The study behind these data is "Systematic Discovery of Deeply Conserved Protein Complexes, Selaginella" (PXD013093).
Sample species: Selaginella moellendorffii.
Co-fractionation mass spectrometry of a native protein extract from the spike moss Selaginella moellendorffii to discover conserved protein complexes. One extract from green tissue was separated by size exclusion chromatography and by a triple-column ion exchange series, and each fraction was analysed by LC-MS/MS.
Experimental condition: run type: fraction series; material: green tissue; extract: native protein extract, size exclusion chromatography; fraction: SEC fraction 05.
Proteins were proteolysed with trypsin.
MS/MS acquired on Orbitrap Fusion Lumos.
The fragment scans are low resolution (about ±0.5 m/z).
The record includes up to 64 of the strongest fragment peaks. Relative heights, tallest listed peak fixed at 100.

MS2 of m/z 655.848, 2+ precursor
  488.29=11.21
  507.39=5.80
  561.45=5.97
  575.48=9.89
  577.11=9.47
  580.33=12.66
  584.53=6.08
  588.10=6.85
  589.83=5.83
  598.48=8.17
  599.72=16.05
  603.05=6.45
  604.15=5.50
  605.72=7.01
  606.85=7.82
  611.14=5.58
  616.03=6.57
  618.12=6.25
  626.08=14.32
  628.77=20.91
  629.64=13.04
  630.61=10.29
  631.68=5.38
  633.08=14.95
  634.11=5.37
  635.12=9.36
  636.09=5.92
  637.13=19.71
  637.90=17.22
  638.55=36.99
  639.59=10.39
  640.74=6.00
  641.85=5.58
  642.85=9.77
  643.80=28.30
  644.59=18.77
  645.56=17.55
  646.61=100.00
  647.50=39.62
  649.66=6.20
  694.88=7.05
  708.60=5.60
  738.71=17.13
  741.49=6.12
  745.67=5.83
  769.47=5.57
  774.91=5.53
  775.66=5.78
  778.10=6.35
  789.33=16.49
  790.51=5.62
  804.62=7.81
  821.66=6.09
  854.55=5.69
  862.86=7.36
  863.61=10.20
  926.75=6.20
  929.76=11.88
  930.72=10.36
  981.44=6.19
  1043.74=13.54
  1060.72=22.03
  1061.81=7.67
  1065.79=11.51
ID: LHQQGWISDVK (98%)
Chemical formula: C59H91N17O17; Theoretical neutral mass: 1309.6779 Da; Intensity explained: 26%; Cleavages seen: 6 of 10; Precursor neutral mass: 1309.681 Da
Matched peaks: [(561.45, "y5"), (804.62, "y7"), (1060.72, "y9"), (599.72, "y10²⁺"), (507.39, "b4"), (863.61, "b7"), (1065.79, "b9"), (1043.74, "y9-NH3"), (646.61, "parent-H2O²⁺"), (1061.81, "y9 13C")]